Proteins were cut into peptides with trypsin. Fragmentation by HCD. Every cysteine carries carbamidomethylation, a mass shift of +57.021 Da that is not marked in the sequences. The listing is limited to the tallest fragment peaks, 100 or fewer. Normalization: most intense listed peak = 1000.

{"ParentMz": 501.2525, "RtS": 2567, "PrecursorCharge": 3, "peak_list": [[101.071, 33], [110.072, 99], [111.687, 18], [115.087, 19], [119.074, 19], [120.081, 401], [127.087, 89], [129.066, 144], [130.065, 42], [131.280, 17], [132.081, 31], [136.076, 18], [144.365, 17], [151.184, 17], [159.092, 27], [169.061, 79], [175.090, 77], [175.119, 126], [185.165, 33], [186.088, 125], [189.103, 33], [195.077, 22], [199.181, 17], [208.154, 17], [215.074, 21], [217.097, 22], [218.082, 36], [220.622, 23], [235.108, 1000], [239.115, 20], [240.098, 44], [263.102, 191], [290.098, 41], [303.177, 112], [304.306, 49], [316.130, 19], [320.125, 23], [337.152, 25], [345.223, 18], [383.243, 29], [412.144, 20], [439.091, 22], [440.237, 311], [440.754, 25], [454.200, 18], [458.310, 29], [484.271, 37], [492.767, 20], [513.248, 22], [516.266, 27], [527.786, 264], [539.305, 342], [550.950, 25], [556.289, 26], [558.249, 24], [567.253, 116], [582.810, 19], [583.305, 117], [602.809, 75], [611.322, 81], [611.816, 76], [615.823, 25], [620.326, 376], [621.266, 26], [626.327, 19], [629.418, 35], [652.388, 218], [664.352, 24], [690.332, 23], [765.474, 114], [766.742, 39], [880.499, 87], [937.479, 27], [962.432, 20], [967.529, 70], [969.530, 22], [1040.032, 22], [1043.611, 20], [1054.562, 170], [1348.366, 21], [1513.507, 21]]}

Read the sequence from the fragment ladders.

For the precursor at m/z 501.2525 in charge state 3+, the neutral mass is 1500.736 Da.

y series, read from the C-terminus, starting from water plus a proton (19.018):
y1 175.119: +156.101 = R
y2 303.177: +128.058 = Q
y3 440.237: +137.060 = H
y4 539.305: +99.068 = V
y5 652.388: +113.083 = L/I
y6 765.474: +113.086 = L/I
y7 880.499: +115.025 = D
y8 967.529: +87.030 = S
y9 1054.562: +87.033 = S
Gap between the last y ion and the whole peptide (MH+): 447.18 = a stretch that the mass alone does not identify

Stepping through the b ions from the N-terminus, beginning from a proton (1.007):
b2 263.102: +262.095 = tentatively D + F, or M + M, order unknown
b3 320.125: +57.023 = G

The complement of y 1054.562 lies 128.06 from b 320.125: Q

That gives [262.095 Da]GQSSDLLVHQR; these steps do not settle the rest. Any L could be I.

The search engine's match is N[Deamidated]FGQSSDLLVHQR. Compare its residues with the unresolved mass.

Gap 262.095 -> N[Deamidated]F (262.095)
Whole peptide: calculated 1500.732 Da, measured 1500.736.

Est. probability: 0.99
Fragment assignments:
175.119  y1
303.177  y2
440.237  y3
220.622  y3^2+
539.305  y4
652.388  y5
765.474  y6
383.243  y6^2+
880.499  y7
440.754  y7^2+
967.529  y8
484.271  y8^2+
1054.562  y9
527.786  y9^2+
620.326  y11^2+
263.102  b2
320.125  b3
582.810  y10-18^2+
583.305  y10-17^2+
611.322  y11-18^2+
611.816  y11-17^2+
235.108  a2
186.088  internal GQ
290.098  internal SSD
101.071  Q immonium
110.072  H immonium
120.081  F immonium